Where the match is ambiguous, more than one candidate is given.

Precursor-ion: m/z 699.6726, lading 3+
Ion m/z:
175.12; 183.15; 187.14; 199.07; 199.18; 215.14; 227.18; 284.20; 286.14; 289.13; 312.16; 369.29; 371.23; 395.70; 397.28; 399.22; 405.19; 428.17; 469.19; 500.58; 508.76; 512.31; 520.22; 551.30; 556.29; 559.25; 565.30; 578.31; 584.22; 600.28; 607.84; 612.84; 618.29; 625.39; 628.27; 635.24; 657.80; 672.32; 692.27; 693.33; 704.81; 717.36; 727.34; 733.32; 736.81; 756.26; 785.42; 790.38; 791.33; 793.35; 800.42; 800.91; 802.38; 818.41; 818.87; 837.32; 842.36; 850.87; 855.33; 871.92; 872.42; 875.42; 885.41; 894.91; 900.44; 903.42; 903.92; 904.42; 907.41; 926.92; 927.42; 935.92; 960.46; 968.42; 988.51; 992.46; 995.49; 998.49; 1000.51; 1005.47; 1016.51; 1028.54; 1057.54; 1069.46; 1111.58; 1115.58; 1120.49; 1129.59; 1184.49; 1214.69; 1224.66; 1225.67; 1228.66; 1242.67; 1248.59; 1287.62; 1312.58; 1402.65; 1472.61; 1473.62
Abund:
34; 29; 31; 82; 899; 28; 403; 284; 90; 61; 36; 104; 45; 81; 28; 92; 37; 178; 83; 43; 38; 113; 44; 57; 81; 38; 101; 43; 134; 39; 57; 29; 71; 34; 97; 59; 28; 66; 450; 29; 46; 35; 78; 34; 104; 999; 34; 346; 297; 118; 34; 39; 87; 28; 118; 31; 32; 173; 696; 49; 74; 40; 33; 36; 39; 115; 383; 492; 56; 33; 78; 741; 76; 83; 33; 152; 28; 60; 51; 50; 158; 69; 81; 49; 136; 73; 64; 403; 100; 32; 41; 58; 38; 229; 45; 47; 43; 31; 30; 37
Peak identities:
y1 +R: 175.12
y3 +M(ox)M(ox): 469.19
y4 +D: 584.22
y6 +GD: 756.26
y7 +V: 855.33
y7 2+: 428.17
y8 +I: 968.42
y9 +T: 1069.46
y10 +D: 1184.49
y11 +K: 1312.58
y12 +C(cam): 1472.61
y12 2+: 736.81
y13 2+ +I: 793.35
y14 2+ +D: 850.87
y15 2+ +L: 907.41
y16 2+ +G: 935.92
y17 2+ +L: 992.46
b2 +IL: 227.18
b3 +G: 284.20
b4 +L: 397.28
b5 +D: 512.31
b6 +I: 625.39
b7 +C(cam): 785.42
b9 +KD: 1028.54
b10 +T: 1129.59
b10 2+: 565.30
b11 +I: 1242.67
y3-CH4SO: 405.19
y4-CH4SO: 520.22
y5-CH4SO: 635.24
y6-CH4SO: 692.27
y7-CH4SO: 791.33
y7-H2O: 837.32
y8-CH4SO: 904.42
y9-CH4SO: 1005.47
y10-CH4SO: 1120.49
y11-CH4SO: 1248.59
y12-CH4SO 2+: 704.81
y14-CH4SO 2+: 818.87
y16-CH4SO 2+: 903.92
y16-H2O 2+: 926.92
y17-CH4SO 2+: 960.46
b10-H2O: 1111.58
b10-H2O 2+: 556.29
b11-H2O: 1224.66
b11-H2O 2+: 612.84
a2: 199.18
a4: 369.29
a11: 1214.69
int(TI-CO): 187.14
int(TI): 215.14
int(GLD): 286.14
int(C(cam)K): 289.13
int(TIVG): 371.23
int(LGLD): 399.22
b11-H2O isotope: 1225.67
y12 isotope: 1473.62
Top candidate: ILGLDIC(cam)KDTIVGDDM(ox)M(ox)R
Chance of being right: 99%
Chemical formula: C86H149N23O31S3
Share of listed intensity explained: 78%
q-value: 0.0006
Neutral mass: 2095.996 Da
Order not shown by the fragments: G13-D14

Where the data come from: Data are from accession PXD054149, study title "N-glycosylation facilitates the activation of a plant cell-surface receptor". organism=Arabidopsis thaliana. Recorded for this sample: material: seedlings, MIK2-HA gel band; genotype: 35S::MIK2-HA overexpression; time: 2 weeks; medium: 1/2 MS plates; extract: anti-HA immunoprecipitation, in-gel trypsin digest. The proteins were cleaved with trypsin. Spectra were acquired by HCD fragmentation; the instrument was Orbitrap Fusion Lumos.